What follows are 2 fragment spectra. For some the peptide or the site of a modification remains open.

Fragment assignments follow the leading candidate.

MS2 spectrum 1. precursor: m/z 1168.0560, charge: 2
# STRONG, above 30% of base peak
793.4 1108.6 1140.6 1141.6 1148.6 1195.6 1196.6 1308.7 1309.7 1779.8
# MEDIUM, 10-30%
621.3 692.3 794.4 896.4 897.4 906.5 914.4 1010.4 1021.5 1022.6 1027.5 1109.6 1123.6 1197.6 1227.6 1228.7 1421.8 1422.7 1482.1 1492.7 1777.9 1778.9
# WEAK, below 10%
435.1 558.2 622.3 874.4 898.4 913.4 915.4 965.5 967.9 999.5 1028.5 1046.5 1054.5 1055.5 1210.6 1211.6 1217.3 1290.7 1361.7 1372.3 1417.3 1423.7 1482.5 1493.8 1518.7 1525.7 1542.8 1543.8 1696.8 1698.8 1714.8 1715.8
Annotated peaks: no ion series assigned
Rank 1: no peptide assigned
Observed mass: 2334.097 Da

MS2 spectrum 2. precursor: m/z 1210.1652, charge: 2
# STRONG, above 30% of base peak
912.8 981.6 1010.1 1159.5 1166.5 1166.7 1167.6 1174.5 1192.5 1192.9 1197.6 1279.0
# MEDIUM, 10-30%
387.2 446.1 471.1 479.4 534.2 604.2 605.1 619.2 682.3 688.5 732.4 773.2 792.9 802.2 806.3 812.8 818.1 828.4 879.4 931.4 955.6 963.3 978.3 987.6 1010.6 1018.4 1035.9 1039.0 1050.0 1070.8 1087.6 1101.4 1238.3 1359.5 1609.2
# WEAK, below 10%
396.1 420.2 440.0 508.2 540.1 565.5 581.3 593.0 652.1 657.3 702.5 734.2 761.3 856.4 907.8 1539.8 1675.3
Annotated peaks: no ion series assigned
Rank 1: not identified
Observed mass: 2418.316 Da

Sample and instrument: The analysed material came from Acidithiobacillus caldus. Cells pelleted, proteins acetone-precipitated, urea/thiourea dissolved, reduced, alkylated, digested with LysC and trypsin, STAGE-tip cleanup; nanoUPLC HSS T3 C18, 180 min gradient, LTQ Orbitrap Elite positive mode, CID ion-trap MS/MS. Conditions of this sample: material: planktonic cells. Enzyme used for proteolysis: trypsin. Mass spectrometer: LTQ Orbitrap Elite. Fragment m/z values are accurate only to about 0.5.